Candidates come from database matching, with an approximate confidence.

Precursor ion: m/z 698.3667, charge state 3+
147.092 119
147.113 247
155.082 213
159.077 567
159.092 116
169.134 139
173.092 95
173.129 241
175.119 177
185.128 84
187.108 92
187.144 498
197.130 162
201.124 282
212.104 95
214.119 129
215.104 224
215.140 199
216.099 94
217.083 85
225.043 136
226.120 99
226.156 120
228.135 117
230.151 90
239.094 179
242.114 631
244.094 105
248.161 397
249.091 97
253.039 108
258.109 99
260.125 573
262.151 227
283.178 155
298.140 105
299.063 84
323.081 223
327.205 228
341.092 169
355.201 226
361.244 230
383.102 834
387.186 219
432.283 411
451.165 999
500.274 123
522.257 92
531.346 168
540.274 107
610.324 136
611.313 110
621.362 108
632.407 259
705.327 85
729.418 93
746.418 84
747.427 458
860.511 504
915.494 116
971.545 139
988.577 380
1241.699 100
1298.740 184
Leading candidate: SATISSTM[Oxidation]GPGVQLDTVALTK, probability 99%
Molecular formula: C88H153N23O33S; Explained intensity: 59%; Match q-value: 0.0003; Protein match: Large ribosomal subunit protein uL1 (rplA, A0A0K2G9K8); Taxon: Nitrospira moscoviensis
Annotated peaks: b3-H2O (242.114) | b3 (260.125) | b2 (159.077) | y8 (860.511) | internal TI-CO (187.144) | y7 (747.427) | y4 (432.283) | y2 (248.161) | y9 (988.577) | internal IS (201.124) | y6 (632.407) | y1 (147.113) | internal IS-CO (173.129) | y3 (361.244) | b4-H2O (355.201) | internal DTVA (387.186) | internal GP (155.082) | internal TI (215.140) | y13 (1298.740) | y5 (531.346) | internal TI-H2O (197.130) | y9-NH3 (971.545) | internal PGVQLD (610.324) | internal VQ (228.135) | y12^2+ (621.362) | y12 (1241.699) | internal TM[Oxidation] (249.091) | internal GPG (212.104) | internal AT (173.092) | y7-H2O (729.418) | y2-H2O (230.151) | internal DT (217.083) | internal AL (185.128)

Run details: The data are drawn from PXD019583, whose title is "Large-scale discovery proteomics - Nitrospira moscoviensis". Sample organism: Nitrospira moscoviensis. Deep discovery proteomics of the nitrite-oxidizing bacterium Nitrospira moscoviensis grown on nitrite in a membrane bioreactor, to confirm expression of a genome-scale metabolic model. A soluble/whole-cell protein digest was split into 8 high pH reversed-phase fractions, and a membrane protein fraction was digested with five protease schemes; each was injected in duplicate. The sample was digested using trypsin. Acquired on Q Exactive.